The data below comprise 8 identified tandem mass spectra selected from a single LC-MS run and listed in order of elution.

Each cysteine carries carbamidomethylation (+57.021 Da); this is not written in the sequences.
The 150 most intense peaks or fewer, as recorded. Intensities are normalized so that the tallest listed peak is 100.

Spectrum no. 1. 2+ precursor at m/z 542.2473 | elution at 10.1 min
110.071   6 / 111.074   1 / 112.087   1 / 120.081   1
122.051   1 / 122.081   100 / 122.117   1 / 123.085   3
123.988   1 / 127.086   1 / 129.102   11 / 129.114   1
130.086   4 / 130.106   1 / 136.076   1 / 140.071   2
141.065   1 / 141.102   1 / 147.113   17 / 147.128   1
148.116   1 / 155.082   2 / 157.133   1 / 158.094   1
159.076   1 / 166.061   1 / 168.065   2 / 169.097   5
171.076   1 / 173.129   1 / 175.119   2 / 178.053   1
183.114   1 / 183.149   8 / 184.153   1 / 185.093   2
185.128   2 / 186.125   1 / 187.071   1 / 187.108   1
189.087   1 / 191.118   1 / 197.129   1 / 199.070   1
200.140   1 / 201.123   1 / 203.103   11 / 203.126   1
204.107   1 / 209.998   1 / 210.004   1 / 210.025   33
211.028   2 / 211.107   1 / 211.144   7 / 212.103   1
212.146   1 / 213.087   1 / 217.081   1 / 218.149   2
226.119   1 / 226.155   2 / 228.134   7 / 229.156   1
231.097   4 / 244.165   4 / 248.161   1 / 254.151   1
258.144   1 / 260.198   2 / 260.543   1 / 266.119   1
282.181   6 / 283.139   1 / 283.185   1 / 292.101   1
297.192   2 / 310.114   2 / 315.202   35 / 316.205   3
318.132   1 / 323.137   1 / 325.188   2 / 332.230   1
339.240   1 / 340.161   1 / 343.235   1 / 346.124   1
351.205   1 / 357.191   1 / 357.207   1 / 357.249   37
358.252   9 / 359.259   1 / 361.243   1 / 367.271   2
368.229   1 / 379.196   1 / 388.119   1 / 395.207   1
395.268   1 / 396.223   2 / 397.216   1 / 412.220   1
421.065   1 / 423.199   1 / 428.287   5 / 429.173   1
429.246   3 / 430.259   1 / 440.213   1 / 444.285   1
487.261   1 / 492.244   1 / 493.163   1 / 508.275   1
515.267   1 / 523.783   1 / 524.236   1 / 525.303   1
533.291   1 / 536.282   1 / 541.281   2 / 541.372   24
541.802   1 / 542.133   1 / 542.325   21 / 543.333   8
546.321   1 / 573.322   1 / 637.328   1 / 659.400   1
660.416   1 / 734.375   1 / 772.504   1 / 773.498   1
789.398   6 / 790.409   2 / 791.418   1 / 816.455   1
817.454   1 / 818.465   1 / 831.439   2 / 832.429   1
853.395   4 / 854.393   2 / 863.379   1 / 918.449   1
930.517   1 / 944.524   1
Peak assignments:
129.10 → y1-H2O
130.09 → y1-NH3
130.11 → y1-H2O iso1
147.11 → y1
148.12 → y1 iso1
203.10 → a2
204.11 → a2 iso1
213.09 → b2-H2O
231.10 → b2
248.16 → y2
318.13 → b3
343.24 → y3-H2O
361.24 → y3
508.28 → y4
573.32 → y5-CH4SO
637.33 → y5
789.40 → y7-CH4SO
790.41 → y7-CH4SO iso1
791.42 → y7-CH4SO iso2
853.40 → y7
854.39 → y7 iso1
Leading candidate: TESEEM[Oxidation]LTK [good, 90%]
PTMs: oxidation on M6
Molecular formula: C43H74N10O20S
Calculated mass: 1082.4802 Da
Residues the ladder does not order: T1-E2

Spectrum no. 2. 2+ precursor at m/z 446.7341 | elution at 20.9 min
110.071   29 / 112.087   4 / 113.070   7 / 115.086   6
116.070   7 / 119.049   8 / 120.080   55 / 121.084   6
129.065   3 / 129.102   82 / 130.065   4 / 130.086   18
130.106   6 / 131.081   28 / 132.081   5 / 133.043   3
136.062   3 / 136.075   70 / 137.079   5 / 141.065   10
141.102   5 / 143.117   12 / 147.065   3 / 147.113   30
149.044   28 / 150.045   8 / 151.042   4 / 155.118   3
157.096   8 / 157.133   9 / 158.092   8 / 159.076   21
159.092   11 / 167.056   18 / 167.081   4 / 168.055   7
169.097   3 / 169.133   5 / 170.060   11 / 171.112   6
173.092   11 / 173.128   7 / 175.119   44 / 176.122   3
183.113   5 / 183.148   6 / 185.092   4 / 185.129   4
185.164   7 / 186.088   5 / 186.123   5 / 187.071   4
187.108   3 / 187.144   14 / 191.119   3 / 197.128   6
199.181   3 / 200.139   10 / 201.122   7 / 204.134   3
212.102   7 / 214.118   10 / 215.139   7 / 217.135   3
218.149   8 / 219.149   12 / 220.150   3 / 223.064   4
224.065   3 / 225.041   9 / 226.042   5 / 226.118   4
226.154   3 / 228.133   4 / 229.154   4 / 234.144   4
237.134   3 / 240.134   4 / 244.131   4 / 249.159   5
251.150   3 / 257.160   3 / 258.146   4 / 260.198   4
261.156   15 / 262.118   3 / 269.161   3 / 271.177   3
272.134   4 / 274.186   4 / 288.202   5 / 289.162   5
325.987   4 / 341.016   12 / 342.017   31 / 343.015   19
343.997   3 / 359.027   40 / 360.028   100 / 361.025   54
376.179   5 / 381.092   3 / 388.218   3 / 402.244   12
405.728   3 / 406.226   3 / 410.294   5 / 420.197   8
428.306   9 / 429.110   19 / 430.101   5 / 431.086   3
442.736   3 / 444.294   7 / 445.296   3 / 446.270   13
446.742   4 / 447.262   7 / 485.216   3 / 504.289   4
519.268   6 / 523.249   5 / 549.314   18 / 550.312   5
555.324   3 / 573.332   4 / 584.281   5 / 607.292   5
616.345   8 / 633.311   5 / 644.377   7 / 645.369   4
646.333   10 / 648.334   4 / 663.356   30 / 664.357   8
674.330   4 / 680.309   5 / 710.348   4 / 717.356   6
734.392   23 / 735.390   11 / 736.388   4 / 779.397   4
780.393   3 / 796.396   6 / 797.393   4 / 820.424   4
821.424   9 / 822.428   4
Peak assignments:
112.09 → R-NH3 immonium
120.08 → F immonium
121.08 → F immonium iso1
131.08 → a2
141.07 → b2-H2O
158.09 → y1-NH3
159.08 → b2
175.12 → y1
176.12 → y1 iso1
212.10 → b3-H2O
271.18 → y2-NH3
288.20 → y2
402.24 → y3
549.31 → y4
646.33 → y5-NH3
663.36 → y5
664.36 → y5 iso1
734.39 → y6
735.39 → y6 iso1
736.39 → y6 iso2
821.42 → y7
822.43 → y7 iso1
Leading candidate: ASANFNLR [firm, 99%]
PTMs: none
Molecular formula: C38H61N13O12
Calculated mass: 891.4563 Da
Residues the ladder does not order: none

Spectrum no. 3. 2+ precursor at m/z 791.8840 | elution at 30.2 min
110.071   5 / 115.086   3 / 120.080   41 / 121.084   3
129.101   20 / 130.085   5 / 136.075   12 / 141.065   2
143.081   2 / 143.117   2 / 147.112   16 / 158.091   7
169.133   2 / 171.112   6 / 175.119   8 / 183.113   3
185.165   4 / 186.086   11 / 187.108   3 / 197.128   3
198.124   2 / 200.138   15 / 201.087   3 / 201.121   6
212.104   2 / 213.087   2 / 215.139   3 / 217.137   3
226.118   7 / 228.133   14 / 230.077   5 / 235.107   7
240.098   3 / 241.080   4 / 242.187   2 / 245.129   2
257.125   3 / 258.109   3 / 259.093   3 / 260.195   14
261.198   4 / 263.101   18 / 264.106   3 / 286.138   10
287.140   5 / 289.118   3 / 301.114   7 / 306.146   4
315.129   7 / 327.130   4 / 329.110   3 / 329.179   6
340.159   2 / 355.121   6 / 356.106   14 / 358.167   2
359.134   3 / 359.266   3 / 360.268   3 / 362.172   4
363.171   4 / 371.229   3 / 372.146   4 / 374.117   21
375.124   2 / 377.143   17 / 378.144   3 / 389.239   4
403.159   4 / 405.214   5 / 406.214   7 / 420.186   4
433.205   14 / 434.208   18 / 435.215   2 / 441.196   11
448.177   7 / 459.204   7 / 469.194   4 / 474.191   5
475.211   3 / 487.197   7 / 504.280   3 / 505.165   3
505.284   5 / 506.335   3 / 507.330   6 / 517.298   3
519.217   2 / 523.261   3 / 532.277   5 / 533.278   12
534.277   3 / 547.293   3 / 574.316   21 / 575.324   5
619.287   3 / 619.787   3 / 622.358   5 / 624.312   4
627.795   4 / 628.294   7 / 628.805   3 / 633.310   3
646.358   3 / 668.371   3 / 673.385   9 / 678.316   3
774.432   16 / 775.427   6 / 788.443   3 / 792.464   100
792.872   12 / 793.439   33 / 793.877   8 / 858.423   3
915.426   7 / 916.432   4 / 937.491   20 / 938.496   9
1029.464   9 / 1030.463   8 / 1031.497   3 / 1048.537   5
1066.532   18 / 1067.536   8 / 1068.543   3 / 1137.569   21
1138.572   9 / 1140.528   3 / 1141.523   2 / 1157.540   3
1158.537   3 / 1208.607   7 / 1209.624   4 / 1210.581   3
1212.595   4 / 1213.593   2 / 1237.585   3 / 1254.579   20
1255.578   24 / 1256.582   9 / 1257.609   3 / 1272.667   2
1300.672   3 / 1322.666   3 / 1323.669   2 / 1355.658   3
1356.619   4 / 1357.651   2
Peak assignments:
120.08 → F immonium
121.08 → F immonium iso1
158.09 → y1-NH3
175.12 → y1
200.14 → a2
228.13 → b2
329.18 → b3
340.16 → internal PQN
523.26 → y5
619.29 → y12-NH3 2+
619.79 → y12-NH3 2+ iso1
624.31 → y6
627.80 → y12 2+
678.32 → y13 2+
858.42 → y8
915.43 → y9
916.43 → y9 iso1
1029.46 → y10
1030.46 → y10 iso1
1157.54 → y11
1158.54 → y11 iso1
1254.58 → y12
1255.58 → y12 iso1
1256.58 → y12 iso2
Leading candidate: NITPQNGSFTSGFGR [firm, 99%]
PTMs: none
Molecular formula: C68H103N21O23
Calculated mass: 1581.7536 Da
Residues the ladder does not order: N1-I2, S8-F9, S11-G14

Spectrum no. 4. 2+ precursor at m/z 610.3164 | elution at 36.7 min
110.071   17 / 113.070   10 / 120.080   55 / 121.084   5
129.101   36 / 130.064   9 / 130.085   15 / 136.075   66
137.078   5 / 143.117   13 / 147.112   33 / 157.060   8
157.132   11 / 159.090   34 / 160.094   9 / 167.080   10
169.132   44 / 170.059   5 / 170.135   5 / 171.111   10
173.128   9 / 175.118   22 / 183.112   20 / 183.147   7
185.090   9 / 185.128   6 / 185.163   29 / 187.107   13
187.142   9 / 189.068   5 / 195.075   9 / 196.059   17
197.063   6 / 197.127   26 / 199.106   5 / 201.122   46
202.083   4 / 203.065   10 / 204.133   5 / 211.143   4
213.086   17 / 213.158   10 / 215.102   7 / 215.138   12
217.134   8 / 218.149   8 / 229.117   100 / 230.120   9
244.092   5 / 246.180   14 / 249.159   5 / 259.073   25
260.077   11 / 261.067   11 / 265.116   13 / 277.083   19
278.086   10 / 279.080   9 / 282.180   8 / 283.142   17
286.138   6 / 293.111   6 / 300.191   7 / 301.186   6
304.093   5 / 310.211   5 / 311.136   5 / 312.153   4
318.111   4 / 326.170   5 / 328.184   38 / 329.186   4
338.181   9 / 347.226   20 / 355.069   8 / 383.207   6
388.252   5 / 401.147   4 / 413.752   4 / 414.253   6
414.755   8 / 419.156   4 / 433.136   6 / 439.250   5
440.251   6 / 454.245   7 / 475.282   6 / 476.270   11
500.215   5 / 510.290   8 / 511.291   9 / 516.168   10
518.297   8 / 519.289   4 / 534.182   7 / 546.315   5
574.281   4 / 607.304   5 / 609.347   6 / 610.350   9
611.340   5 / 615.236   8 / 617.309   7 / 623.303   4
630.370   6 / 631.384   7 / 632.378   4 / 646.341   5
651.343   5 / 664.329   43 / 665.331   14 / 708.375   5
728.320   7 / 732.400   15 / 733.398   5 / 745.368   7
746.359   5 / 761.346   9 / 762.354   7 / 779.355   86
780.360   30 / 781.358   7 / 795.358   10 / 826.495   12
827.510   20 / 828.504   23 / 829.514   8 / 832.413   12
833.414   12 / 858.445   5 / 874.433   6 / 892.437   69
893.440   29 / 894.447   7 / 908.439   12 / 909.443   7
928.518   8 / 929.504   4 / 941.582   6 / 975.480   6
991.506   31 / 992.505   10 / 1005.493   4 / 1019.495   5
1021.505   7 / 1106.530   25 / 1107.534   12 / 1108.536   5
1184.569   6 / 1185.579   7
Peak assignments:
129.10 → y1-H2O
130.09 → y1-NH3
147.11 → y1
201.12 → a2
229.12 → b2
230.12 → b2 iso1
246.18 → y2
286.14 → internal LDG
300.19 → a3
304.09 → internal DGM
318.11 → internal GME
328.18 → b3
329.19 → b3 iso1
347.23 → y3
419.16 → internal GMET
433.14 → internal DGME
476.27 → y4
607.30 → y5
664.33 → y6
665.33 → y6 iso1
761.35 → y7-H2O
762.35 → y7-H2O iso1
779.36 → y7
780.36 → y7 iso1
781.36 → y7 iso2
874.43 → y8-H2O
892.44 → y8
893.44 → y8 iso1
894.45 → y8 iso2
991.51 → y9
992.51 → y9 iso1
1106.53 → y10
1107.53 → y10 iso1
1108.54 → y10 iso2
Leading candidate: LDVLDGMETVK [firm, 99%]
PTMs: none
Molecular formula: C52H90N12O19S
Calculated mass: 1218.6166 Da
Residues the ladder does not order: none

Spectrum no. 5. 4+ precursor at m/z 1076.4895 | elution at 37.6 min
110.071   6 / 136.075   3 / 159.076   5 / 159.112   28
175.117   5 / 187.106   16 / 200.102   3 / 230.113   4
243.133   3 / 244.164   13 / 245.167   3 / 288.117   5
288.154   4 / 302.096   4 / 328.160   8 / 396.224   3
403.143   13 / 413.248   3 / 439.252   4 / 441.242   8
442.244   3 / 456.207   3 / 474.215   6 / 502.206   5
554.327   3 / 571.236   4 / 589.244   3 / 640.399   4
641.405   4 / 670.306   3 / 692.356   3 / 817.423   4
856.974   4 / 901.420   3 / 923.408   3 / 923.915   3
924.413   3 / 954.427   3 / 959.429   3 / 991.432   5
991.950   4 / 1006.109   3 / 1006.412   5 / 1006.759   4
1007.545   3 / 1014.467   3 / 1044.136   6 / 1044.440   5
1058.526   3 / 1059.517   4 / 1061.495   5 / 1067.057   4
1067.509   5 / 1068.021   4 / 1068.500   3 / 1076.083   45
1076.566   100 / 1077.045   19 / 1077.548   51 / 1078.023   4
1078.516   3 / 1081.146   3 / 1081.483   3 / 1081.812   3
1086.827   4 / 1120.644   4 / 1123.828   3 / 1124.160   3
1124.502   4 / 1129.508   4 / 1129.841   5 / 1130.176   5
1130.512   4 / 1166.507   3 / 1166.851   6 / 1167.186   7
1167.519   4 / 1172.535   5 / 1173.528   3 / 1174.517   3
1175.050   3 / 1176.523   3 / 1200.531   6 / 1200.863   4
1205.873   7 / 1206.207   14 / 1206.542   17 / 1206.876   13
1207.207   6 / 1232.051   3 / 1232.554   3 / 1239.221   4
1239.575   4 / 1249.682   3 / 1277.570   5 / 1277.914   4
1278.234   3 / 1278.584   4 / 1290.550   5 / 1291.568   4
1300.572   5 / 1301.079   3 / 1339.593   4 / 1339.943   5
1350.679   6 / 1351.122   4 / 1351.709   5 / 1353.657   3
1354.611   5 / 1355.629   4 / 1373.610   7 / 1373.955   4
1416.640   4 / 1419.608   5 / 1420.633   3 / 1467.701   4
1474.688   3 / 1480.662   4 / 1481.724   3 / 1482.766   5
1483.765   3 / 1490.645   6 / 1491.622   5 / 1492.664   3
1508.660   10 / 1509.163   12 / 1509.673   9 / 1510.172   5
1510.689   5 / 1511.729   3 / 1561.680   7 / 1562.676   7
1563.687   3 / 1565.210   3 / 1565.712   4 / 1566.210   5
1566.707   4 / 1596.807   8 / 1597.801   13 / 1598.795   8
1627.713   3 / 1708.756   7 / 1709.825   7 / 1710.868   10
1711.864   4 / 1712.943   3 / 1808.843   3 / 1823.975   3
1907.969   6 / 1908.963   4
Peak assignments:
110.07 → H immonium
159.11 → a2
175.12 → y1
187.11 → b2
288.12 → internal TGE
288.15 → b3
302.10 → internal GED
403.14 → internal TGED
456.21 → b5-H2O
474.22 → b5
571.24 → b6-H2O
589.24 → b6
670.31 → b7-H2O
817.42 → y6
923.41 → y15 2+
923.92 → y15 2+ iso1
924.41 → y15 2+ iso2
1006.11 → y28 3+
1061.50 → y8
1129.51 → y31 3+
1129.84 → y31 3+ iso1
1130.18 → y31 3+ iso2
1130.51 → y31 3+ iso3
1174.52 → b11
1176.52 → y9
1205.87 → y33 3+
1206.21 → y33 3+ iso1
1206.54 → y33 3+ iso2
1206.88 → y33 3+ iso3
1290.55 → y10
1419.61 → y11
1490.65 → y12
1508.66 → y28 2+
1509.16 → y28 2+ iso1
1509.67 → y28 2+ iso2
1510.17 → y28 2+ iso3
1561.68 → y13
1562.68 → y13 iso1
1563.69 → y13 iso2
1565.21 → y29 2+
1565.71 → y29 2+ iso1
1566.21 → y29 2+ iso2
1566.71 → y29 2+ iso3
1708.76 → y14
Leading candidate: SVTGEDVTQEQLGGAMTHNSTSGVAHFAAENDEDCLQQIR [good, 90%]
PTMs: only the fixed ones
Molecular formula: C175H276N54O69S2
Calculated mass: 4301.9190 Da
Residues the ladder does not order: S1-V2, G4-E5, T8-Q9, E10-Q11, G13-A25, E33-D34, C35-I39
Another precursor seems to contribute: AGAQLIDMTEIQTHPTVVPK [z=2] - b3 200.10, y2 244.16, b4 328.16, b5 441.24, b6 554.33, y6 640.40

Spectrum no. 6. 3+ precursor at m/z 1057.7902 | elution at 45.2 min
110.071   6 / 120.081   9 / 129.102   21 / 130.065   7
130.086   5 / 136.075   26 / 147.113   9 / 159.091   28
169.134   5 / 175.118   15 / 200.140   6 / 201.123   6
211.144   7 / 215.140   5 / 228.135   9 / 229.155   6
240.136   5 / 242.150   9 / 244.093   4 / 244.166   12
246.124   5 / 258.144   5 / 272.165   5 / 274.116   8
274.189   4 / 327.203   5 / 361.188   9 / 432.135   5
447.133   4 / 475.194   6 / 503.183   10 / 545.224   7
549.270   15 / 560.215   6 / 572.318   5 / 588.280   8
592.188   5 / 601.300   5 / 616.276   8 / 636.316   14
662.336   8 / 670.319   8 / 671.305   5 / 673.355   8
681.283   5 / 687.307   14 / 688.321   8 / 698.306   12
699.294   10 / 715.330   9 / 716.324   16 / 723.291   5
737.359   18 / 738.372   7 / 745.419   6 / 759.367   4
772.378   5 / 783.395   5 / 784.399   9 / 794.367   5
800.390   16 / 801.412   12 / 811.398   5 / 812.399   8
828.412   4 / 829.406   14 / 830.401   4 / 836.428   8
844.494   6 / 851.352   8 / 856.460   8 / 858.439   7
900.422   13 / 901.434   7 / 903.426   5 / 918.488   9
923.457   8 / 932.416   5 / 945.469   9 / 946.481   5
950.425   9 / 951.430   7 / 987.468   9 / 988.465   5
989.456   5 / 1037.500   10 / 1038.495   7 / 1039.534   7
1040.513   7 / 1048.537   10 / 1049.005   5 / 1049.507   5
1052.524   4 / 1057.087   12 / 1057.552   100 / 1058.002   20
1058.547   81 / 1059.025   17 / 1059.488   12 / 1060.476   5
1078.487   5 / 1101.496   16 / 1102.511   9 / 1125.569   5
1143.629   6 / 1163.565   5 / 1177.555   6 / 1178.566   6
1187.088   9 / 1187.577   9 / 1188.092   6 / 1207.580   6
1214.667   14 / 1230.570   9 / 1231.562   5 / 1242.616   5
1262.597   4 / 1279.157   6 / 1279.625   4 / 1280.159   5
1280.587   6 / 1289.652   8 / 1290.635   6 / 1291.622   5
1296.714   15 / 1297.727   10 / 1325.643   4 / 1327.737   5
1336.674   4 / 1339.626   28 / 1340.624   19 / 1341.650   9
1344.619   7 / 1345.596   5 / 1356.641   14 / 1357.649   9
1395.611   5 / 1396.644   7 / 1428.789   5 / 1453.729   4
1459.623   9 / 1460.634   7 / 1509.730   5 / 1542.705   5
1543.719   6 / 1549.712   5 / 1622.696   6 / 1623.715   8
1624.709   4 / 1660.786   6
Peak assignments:
136.08 → Y immonium
159.09 → W immonium
175.12 → y1
201.12 → a2
274.19 → y2
327.20 → internal VQV
560.22 → b5
572.32 → y5-CH4SO
636.32 → y5
723.29 → b6
737.36 → y6
836.43 → y7-CH4SO
851.35 → b7
900.42 → y7
901.43 → y7 iso1
923.46 → y8-CH4SO
932.42 → b8-H2O
950.43 → b8
951.43 → b8 iso1
987.47 → y8
988.47 → y8 iso1
1037.50 → y9-CH4SO
1038.50 → y9-CH4SO iso1
1060.48 → b9-H2O
1078.49 → b9
1101.50 → y9
1177.56 → b10
1178.57 → b10 iso1
1230.57 → y10
1231.56 → y10 iso1
1280.59 → y11-CH4SO
1395.61 → y12-CH4SO
1459.62 → y12
1460.63 → y12 iso1
1549.71 → b13
1622.70 → y13
Leading candidate: IDDDTYQVQVVSWYDNENSYTSQM[Oxidation]VR [good, 90%]
PTMs: oxidation on M24
Molecular formula: C136H199N35O51S
Calculated mass: 3170.3775 Da
Residues the ladder does not order: I1-T5, V11-W13, D15-N16, S22-M24

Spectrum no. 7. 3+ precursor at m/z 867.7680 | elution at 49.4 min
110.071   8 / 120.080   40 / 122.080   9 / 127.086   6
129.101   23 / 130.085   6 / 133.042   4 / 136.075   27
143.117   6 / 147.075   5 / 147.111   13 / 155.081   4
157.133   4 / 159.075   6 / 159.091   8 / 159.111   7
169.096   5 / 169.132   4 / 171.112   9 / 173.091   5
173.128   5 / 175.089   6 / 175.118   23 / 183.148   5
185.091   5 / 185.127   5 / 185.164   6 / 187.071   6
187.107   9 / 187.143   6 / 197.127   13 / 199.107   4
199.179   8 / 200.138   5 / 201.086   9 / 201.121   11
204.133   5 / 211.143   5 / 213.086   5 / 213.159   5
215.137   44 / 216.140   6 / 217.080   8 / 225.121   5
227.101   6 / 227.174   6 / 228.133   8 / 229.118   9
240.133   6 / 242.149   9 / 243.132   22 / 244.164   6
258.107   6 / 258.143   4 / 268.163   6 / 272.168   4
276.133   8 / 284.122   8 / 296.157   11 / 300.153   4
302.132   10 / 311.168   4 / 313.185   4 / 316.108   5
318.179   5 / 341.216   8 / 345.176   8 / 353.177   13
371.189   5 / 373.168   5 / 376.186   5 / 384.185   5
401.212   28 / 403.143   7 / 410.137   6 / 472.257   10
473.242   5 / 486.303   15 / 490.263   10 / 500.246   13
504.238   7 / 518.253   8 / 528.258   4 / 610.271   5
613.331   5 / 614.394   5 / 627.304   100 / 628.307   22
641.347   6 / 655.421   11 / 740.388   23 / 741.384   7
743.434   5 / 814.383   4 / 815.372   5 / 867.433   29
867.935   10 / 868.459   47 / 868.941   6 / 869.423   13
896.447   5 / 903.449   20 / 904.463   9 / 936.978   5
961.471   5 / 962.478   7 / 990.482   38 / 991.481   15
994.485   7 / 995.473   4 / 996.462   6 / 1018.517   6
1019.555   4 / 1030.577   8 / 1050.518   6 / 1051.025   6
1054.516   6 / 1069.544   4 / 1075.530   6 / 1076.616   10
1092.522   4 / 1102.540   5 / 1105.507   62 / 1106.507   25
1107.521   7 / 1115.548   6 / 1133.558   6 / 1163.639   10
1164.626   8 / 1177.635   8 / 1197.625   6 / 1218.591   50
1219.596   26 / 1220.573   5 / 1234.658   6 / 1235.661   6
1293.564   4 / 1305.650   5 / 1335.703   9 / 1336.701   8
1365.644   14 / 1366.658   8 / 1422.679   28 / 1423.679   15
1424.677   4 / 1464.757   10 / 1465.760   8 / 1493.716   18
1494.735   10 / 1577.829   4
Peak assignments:
120.08 → F immonium
136.08 → Y immonium
159.11 → a2
169.10 → b2-H2O
175.12 → y1
187.11 → b2
284.12 → b3-H2O
302.13 → b3
345.18 → a4
373.17 → b4
486.30 → y4
614.39 → y5
743.43 → y6
1050.52 → y18 2+
1051.03 → y18 2+ iso1
1076.62 → y9
1163.64 → y10
1234.66 → y11
1235.66 → y11 iso1
1335.70 → y12
1336.70 → y12 iso1
1464.76 → y13
1465.76 → y13 iso1
1577.83 → y14
Leading candidate: VSDAEIDFM[Oxidation]IETASGYLEKPITR [firm, 99%]
PTMs: oxidation on M9
Molecular formula: C114H181N27O40S
Calculated mass: 2600.2680 Da
Residues the ladder does not order: V1-S2, I6-M9, G15-L17, P20-T22

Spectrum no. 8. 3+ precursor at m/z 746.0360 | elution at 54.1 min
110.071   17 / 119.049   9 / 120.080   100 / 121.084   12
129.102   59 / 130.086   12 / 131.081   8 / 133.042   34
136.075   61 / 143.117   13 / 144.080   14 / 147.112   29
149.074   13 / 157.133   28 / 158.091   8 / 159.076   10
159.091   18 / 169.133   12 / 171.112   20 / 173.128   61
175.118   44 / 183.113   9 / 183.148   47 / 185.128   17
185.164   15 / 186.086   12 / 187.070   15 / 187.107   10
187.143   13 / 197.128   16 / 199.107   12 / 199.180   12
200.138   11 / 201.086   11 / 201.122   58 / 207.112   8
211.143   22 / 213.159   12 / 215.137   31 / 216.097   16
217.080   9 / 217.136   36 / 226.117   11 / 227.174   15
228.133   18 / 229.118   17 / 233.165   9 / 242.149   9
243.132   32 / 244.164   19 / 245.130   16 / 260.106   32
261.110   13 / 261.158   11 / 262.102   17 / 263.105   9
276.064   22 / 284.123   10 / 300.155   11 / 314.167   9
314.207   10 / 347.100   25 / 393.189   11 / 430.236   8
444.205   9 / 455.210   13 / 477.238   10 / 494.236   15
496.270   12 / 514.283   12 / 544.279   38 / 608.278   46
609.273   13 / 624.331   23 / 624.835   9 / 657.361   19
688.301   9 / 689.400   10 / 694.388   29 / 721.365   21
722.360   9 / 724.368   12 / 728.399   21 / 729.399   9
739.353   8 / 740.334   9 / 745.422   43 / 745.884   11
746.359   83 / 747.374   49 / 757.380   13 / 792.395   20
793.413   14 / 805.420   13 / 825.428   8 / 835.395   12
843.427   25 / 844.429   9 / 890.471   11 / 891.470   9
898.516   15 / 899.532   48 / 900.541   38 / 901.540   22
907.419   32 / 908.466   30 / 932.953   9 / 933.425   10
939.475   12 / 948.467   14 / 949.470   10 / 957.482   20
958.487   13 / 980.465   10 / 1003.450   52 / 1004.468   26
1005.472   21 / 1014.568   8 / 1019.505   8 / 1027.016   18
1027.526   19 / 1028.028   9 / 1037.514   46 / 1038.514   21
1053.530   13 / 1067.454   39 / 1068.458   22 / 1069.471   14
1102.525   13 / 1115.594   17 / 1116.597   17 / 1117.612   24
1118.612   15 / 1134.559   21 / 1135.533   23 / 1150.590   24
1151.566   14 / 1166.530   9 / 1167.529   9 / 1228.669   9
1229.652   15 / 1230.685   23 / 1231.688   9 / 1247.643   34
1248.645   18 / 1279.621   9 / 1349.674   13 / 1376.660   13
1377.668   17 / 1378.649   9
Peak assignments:
133.04 → C(cam) immonium
158.09 → y1-NH3
173.13 → a2
175.12 → y1
183.11 → b2-H2O
201.12 → b2
314.21 → b3
393.19 → y3
430.24 → y4-CH4SO
494.24 → y4
496.27 → b5-H2O
514.28 → b5
544.28 → y5-CH4SO
608.28 → y5
657.36 → y6-CH4SO
721.37 → y6
728.40 → y7-CH4SO
729.40 → y7-CH4SO iso1
792.40 → y7
825.43 → b8-NH3
843.43 → y8-CH4SO
844.43 → y8-CH4SO iso1
907.42 → y8
939.48 → b9-H2O
957.48 → b9
958.49 → b9 iso1
1003.45 → y9-CH4SO
1053.53 → b10-NH3
1067.45 → y9
1068.46 → y9 iso1
1069.47 → y9 iso2
1102.53 → y10-CH4SO
1166.53 → y10
1167.53 → y10 iso1
Leading candidate: TVLEALNTDLVCDAINTAM[Oxidation]R [firm, 99%]
PTMs: oxidation on M19
Molecular formula: C92H158N26O34S2
Calculated mass: 2235.0875 Da
Residues the ladder does not order: T1-V2, E4-A5, L6-D9, A18-M19

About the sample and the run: Conditions of this sample: organism: human gut metagenome; material: feces (ex vivo cultured gut microbiota). Proteolysis was carried out with trypsin. Fragmentation by HCD; spectra measured on Orbitrap Exploris 480.